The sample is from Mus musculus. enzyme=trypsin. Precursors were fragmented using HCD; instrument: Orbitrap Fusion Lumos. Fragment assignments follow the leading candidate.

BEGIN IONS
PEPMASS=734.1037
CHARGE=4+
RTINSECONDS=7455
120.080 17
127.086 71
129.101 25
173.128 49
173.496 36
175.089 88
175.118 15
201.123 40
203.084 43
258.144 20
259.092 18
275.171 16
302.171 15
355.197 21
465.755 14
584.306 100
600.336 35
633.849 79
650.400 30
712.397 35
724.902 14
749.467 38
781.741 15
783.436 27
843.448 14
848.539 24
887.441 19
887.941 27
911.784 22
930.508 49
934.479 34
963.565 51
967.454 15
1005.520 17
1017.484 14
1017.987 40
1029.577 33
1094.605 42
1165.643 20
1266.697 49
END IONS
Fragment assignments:
275.171  y2 +QK
584.306  y5 +PPD
712.397  y6 +K
783.436  y7 +A
930.508  y8 +F
465.755  y8++
1029.577  y9 +V
843.448  y15++
203.084  b2 +AM
129.101  y1-H2O
258.144  y2-NH3
175.089  a2
120.080  imm(F)
Best match: AMEEMNGKDLEGEN[Deamidated]IEIVFAKPPDQK
Probability: 55%
Alternative assignments: AMEEMN[Deamidated]GKDLEGENIEIVFAKPPDQK (30%)
Localization is not certain.